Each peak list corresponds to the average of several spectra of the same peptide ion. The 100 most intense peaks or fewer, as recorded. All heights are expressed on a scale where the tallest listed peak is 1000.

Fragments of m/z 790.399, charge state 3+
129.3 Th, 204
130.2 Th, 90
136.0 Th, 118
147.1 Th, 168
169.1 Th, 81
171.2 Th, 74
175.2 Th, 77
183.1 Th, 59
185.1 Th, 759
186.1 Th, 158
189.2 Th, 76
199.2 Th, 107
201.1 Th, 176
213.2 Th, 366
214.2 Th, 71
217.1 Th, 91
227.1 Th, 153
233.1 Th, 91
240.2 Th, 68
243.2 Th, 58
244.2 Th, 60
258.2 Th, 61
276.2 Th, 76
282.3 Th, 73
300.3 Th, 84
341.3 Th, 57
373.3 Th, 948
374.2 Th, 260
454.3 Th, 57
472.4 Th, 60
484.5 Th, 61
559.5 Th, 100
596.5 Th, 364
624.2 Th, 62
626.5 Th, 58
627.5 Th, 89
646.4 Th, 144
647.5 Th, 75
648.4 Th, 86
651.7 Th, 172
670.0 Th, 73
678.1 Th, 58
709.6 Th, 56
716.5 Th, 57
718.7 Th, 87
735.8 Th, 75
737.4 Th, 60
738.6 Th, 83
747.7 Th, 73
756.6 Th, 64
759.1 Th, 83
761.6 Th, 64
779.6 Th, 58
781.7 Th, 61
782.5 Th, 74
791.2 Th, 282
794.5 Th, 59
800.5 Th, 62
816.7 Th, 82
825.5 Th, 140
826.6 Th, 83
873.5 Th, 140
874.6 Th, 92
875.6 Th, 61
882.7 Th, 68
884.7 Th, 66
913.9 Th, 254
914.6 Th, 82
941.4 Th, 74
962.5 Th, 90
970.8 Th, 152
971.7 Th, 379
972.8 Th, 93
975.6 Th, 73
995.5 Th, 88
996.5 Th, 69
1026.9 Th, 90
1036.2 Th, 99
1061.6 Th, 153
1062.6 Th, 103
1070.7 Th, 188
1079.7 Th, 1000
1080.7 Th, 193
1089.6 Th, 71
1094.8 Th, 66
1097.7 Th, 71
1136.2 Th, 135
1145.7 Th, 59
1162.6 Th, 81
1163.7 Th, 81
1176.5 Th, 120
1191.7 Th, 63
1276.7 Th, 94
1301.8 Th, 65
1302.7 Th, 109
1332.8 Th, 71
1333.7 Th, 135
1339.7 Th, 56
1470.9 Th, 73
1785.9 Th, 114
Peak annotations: [(147.1, "y1 +K"), (276.2, "y2 +E"), (373.3, "y3 +P"), (472.4, "y4 +V"), (559.5, "y5 +S"), (646.4, "y6 +S"), (873.5, "y9 +GGL"), (1061.6, "y11 +ST"), (1162.6, "y12 +T"), (1332.8, "y14 +GL"), (913.9, "y19++"), (213.2, "b2 +VL"), (300.3, "b3 +S"), (258.2, "y2-H2O"), (454.3, "y4-H2O"), (1145.7, "y12-NH3"), (282.3, "b3-H2O"), (185.1, "a2"), (374.2, "y3 iso1"), (647.5, "y6 iso1"), (874.6, "y9 iso1"), (1062.6, "y11 iso1")]
Candidates:
1) VLSEN[Deamidated]GGLEHGLTSTGGLSSVPEK [near certain, 99%]
PTMs: deamidation on N5
Chemical formula: C100H165N27O39
Calculated mass: 2368.1758 Da
Matched intensity: 33%
Cleavages seen: 13 of 23
Residues whose order the peaks leave open: V1-L2, E4-N5, G6-H10, G11-L12, S14-T15, G16-L18

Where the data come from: The specimen is from Zea mays. Frag. method: HCD. Fragment tolerance: 0.5 m/z.